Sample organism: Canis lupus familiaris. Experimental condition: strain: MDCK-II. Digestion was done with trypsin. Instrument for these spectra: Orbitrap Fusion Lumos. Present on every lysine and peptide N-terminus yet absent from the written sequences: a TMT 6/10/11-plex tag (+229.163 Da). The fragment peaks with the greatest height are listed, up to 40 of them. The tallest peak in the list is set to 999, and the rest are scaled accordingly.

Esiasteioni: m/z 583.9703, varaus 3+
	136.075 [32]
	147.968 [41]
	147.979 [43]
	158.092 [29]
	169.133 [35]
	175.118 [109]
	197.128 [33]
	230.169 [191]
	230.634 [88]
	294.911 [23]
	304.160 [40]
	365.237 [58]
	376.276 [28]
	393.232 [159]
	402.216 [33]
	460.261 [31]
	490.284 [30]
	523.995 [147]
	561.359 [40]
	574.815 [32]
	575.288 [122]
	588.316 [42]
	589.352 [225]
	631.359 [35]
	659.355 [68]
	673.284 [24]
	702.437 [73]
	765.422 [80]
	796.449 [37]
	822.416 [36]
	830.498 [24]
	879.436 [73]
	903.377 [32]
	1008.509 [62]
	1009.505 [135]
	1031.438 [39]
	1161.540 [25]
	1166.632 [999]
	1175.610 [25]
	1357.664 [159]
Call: YPVIQTEDDRER, 0.99
Mods: only the fixed ones
Molecular formula: C72[13C]4H121N20[15N]O26
Monoisotopic mass: 1748.8896 Da
Explained intensity: 44%
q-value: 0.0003
Species: Canis lupus
Measured neutral mass: 1748.889 Da
Residues the ladder does not order: T6-D8
Peaks accounted for:
136.08 → Y immonium
158.09 → y_1-17
175.12 → y_1
230.17 → intact tag
230.63 → y_3(2+)
304.16 → y_2
365.24 → a_1
393.23 → b_1
460.26 → y_3
490.28 → b_2
561.36 → a_3
575.29 → y_4
589.35 → b_3
673.28 → y_5-17
702.44 → b_4
830.50 → b_5
903.38 → y_7-17
1031.44 → y_8-17
1161.54 → y_9
1175.61 → b_8
1357.66 → y_11